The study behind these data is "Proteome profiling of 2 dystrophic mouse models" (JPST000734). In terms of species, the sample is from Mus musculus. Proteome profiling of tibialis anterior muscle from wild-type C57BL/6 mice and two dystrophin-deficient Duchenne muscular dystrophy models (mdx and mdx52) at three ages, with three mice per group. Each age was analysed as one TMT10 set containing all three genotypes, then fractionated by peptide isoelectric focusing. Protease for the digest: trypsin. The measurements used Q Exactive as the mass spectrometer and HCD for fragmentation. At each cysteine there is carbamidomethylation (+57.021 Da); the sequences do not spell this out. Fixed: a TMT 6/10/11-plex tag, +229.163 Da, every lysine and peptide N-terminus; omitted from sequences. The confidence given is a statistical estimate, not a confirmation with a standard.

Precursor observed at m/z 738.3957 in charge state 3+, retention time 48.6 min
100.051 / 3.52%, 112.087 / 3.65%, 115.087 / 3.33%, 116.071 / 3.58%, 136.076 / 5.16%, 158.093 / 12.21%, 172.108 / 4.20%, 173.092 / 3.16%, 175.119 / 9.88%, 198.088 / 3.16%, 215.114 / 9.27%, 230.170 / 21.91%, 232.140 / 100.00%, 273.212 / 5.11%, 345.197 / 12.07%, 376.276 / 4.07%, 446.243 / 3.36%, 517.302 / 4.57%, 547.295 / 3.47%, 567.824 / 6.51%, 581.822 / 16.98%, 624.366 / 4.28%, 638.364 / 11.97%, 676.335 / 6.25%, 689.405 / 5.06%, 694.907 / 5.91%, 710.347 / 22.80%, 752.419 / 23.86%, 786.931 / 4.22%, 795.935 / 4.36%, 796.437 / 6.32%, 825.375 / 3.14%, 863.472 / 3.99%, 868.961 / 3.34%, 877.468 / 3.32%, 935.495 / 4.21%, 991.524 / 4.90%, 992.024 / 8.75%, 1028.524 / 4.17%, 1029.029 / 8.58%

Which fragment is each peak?
- 175.12: y1
- 232.14: y2
- 710.35: y6
- 825.38: y7
- 345.20: b1
- 446.24: b2
- 547.30: b3
- 676.34: b4
- 517.30: b5^2+
- 581.82: b6^2+
- 638.36: b7^2+
- 694.91: b8^2+
- 752.42: b9^2+
- 795.94: b10^2+
- 877.47: b11^2+
- 991.52: b13^2+
- 158.09: y1-NH3
- 215.11: y2-NH3
- 786.93: b10-H2O^2+
- 868.96: b11-NH3^2+
- 689.41: int(TTEK)
- 112.09: imm. R-NH3
- 136.08: imm. Y
- 230.17: cleaved tag
- 796.44: b10^2+ iso1
- 992.02: b13^2+ iso1

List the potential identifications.
DTTEKELLDSYIDGR
ID confidence: very strong

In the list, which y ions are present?
y1, y2, y6 and y7.

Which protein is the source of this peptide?
Prothrombin (F2, P19221), residues 346 to 360.